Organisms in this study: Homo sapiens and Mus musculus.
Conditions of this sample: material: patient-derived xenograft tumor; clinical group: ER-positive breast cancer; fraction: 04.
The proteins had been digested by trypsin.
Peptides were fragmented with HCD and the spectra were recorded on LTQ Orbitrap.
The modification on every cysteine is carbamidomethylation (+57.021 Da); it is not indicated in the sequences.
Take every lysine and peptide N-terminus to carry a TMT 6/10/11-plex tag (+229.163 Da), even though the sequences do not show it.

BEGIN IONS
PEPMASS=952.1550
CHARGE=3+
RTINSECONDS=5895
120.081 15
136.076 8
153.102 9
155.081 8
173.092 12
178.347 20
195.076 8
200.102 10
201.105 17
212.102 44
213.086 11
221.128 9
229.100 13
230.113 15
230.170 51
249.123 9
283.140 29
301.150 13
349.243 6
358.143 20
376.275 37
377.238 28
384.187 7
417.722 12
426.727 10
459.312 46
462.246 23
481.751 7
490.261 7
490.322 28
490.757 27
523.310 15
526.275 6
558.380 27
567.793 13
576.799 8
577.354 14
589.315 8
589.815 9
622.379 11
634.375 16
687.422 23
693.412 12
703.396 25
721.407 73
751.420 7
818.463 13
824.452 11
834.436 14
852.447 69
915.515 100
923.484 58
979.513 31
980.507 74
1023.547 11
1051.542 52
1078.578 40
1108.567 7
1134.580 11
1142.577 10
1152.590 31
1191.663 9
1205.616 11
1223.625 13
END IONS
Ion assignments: 120.08 = immonium F; 136.08 = immonium Y; 155.08 = internal AT-H2O; 173.09 = internal AT; 200.10 = internal AQ; 201.11 = internal PM-CO; 212.10 = internal QT-H2O; 221.13 = internal TF-CO; 229.10 = internal PM; 230.11 = internal QT; 230.17 = whole tag; 249.12 = internal TF; 283.14 = internal TAQ-H2O; 301.15 = internal TAQ; 349.24 = a1; 358.14 = internal PME; 376.28 = y1; 377.24 = b1; 459.31 = y2-CH4SO; 481.75 = y6-NH3^2+; 490.26 = y6^2+; 490.32 = b2; 523.31 = y2; 558.38 = y3-CH4SO; 577.35 = b3; 622.38 = y3; 634.38 = b4; 687.42 = y4-CH4SO; 693.41 = a5; 703.40 = b5-H2O; 721.41 = b5; 751.42 = y4; 818.46 = y5-CH4SO; 824.45 = a6; 834.44 = b6-H2O; 852.45 = b6; 915.52 = y6-CH4SO; 923.48 = b7; 979.51 = y6; 980.51 = b8; 1023.55 = a9; 1051.54 = b9; 1078.58 = y7-CH4SO; 1134.58 = b10-H2O; 1142.58 = y7; 1152.59 = b10; 1191.66 = y8-CH4SO; 1205.62 = b11-H2O; 1223.63 = b11
Sequences that fit:
1. FISGSMAGATAQTFIYPMEVM[+15.9949]K (prob. 99%)
Mods: oxidation on M21; Calculated monoisotopic mass: 2853.4521 Da; Error: -3.1 ppm; Intensity explained: 87%; Backbone bonds with an ion: 17 of 21; Protein: Mitochondrial adenyl nucleotide antiporter SLC25A24 (SLC25A24, Q6NUK1); Observed mass: 2853.443 Da; Order taken from the database: Q12-I15, P17-M18